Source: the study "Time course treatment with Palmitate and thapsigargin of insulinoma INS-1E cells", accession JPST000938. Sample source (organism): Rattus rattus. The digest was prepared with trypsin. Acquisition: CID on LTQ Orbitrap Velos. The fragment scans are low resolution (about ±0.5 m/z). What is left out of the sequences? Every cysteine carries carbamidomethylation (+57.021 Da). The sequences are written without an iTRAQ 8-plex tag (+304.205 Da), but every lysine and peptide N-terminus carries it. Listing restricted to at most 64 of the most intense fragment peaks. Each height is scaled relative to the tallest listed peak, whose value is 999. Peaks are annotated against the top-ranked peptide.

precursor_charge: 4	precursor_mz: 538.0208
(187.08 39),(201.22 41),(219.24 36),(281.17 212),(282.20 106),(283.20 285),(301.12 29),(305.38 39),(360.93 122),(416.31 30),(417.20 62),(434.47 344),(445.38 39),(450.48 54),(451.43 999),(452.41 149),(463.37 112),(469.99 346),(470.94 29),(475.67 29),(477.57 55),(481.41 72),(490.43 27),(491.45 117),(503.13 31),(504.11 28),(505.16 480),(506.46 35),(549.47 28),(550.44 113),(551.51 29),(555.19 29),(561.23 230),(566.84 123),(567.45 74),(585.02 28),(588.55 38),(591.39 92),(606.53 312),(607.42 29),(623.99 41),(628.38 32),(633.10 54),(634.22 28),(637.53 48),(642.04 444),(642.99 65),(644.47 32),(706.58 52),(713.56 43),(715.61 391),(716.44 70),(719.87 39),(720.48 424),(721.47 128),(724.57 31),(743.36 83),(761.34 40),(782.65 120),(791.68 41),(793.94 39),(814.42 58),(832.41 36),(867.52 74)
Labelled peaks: {"y1 +K": 451.43, "y2 +V": 550.44, "y3 +S": 637.53, "y4 +S": 724.57, "y6²⁺ +PC": 491.45, "y8²⁺ +DD": 606.53, "y9²⁺ +A": 642.04, "y10²⁺ +F": 715.61, "b2 +SA": 463.37, "b4 +AG": 591.39, "b5 +E": 720.48, "b5²⁺": 360.93, "b7²⁺ +FA": 469.99, "b2-H2O": 445.38, "a3": 506.46, "y1 iso1": 452.41, "y2 iso1": 551.51, "b5 iso1": 721.47}
Matches:
* SAAGEFADDPCSSVK (0.99)
PTMs: only the fixed ones
Formula: C77[13C]14H145N23[15N]2O32S
Calculated mass: 2148.0619 Da
Mass error: -3.6 ppm
Matched intensity: 53%
Cleavages seen: 10 of 14
Neutral mass: 2148.054 Da
Order taken from the database: S1-A2, A3-G4, P10-C11